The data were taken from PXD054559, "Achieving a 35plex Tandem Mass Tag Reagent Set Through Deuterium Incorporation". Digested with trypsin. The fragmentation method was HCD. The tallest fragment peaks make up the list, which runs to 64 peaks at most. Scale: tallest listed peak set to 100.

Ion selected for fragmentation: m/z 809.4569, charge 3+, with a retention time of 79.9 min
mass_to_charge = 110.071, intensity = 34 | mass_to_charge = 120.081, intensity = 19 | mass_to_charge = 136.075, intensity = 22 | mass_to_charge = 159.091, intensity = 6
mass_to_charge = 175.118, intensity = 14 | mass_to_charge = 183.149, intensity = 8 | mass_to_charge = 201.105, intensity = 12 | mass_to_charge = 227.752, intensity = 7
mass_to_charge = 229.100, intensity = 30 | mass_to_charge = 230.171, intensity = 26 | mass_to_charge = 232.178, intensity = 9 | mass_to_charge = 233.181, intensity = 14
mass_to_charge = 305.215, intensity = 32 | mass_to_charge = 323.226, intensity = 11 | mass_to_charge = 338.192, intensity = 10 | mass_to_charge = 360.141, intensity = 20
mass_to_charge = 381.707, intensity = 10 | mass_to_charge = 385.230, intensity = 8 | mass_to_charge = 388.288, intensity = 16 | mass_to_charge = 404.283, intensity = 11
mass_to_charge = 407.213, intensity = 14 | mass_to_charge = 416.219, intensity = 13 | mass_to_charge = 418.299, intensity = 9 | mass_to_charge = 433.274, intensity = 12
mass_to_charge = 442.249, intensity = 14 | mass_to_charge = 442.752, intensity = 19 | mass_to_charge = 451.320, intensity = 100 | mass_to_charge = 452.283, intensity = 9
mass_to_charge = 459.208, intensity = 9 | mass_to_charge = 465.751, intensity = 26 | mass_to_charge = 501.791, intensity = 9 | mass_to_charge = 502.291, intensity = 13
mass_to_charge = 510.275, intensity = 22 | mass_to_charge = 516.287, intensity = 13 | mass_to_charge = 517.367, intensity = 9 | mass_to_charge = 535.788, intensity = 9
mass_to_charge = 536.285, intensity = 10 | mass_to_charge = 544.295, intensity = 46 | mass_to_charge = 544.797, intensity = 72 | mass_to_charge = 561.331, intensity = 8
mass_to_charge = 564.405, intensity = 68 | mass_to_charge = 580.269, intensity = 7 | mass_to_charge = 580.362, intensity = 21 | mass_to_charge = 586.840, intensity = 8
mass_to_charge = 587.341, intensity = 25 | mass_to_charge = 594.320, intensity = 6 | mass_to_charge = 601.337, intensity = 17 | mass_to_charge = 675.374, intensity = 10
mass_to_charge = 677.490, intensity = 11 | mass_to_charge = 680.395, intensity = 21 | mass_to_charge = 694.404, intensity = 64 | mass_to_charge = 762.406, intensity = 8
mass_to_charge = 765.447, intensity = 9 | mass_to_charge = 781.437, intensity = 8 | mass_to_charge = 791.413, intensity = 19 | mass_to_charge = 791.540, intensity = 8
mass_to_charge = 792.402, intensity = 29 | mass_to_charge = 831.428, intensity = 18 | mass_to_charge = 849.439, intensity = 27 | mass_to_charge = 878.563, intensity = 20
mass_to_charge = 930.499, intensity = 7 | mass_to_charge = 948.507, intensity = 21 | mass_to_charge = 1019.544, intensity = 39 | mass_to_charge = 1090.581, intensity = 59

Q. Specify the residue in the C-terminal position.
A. That is lysine (K).

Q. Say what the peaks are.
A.
y1 +K[TMTpro]	451.320
y2 +L	564.405
y3 +I	677.490
y5 +SN	878.563
b1 +[TMTpro]-Q	433.274
b2 +Q	561.331
b3 +N	675.374
b4 +S	762.406
b5 +S	849.439
b6 +V	948.507
b7 +A	1019.544
b8 +A	1090.581
b5-18	831.428
b6-18	930.499
PMM internal	360.141
PMMV internal	459.208
cleaved tag	305.215

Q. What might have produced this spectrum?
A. [TMTpro]-QQNSSVAAPMMVSNILK[TMTpro] (probable)

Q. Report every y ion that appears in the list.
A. y1, y2, y3 and y5.

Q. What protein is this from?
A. Mediator of RNA polymerase II transcription subunit 14 (MED14, O60244), residues 1404 to 1420.

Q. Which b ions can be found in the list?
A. b1, b2, b3, b4, b5, b6, b7 and b8.